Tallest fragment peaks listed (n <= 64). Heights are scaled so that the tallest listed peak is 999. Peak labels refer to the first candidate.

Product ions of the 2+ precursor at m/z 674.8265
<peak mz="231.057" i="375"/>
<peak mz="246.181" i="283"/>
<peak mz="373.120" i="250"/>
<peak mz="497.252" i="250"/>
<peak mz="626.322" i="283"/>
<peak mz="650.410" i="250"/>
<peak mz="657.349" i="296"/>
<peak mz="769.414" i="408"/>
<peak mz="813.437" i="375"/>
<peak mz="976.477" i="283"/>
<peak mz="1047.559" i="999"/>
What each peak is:
246.181: y2 +VK
813.437: y7
1047.559: y9 +AY
231.057: b2 +DD
Call: DDAAYYFASVVK
Reliability: 90%
Close rivals: n/a
PTMs: none | Formula: C63H89N13O20 | Explained intensity: 50% | Backbone bonds with an ion: 4 of 11 | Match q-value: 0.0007 | Source protein: Cell division coordinator CpoB (cpoB, P45955) | Precursor neutral mass: 1347.638 Da

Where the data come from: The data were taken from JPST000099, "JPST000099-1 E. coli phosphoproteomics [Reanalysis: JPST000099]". Species: Escherichia coli. The protein sample was treated with trypsin for digestion. Acquisition instrument: TripleTOF 5600.